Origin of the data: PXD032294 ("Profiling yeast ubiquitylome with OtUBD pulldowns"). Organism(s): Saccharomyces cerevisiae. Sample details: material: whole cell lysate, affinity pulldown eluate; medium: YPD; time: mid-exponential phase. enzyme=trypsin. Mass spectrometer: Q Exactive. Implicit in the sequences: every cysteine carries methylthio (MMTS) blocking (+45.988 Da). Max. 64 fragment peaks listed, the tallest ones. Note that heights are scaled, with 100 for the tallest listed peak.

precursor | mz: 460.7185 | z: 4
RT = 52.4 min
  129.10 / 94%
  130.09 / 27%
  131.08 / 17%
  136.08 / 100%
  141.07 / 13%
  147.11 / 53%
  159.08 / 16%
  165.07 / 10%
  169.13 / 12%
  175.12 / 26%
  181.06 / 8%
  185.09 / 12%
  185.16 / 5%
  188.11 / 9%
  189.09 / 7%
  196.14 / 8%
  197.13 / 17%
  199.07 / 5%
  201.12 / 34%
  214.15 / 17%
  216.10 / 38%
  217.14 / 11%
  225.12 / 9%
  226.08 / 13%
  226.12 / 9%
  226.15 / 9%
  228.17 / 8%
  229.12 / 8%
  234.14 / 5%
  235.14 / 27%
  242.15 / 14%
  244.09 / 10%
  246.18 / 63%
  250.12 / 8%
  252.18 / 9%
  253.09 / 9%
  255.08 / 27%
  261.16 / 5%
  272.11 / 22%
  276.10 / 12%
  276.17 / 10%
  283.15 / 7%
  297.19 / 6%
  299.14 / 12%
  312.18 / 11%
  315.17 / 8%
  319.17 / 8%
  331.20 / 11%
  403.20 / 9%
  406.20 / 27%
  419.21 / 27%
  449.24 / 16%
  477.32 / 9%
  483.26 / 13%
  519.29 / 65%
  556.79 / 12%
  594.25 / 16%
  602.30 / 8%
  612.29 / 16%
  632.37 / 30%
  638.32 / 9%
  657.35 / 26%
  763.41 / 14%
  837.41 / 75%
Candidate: GTENYYFKPQYHHR
P(correct): 99%
Molecular formula: C85H114N24O23
Monoisotopic mass: 1838.8489 Da
Error: -2.2 ppm
Intensity explained: 29%
Cleavages seen: 9 of 13
Species: Saccharomyces cerevisiae
Order not fixed by the main ion series: G1-T2, E3-Y5, P9-Q10
Labelled peaks: 131.08 a2+ | 136.08 imm. Y | 141.07 b2-H2O+ | 159.08 b2+ | 175.12 y1+ | 225.12 y3++ | 312.18 y2+ | 419.21 y6++ | 449.24 y3+ | 483.26 y7++ | 556.79 y8++ | 612.29 y4+ | 638.32 y9++ | 837.41 y6+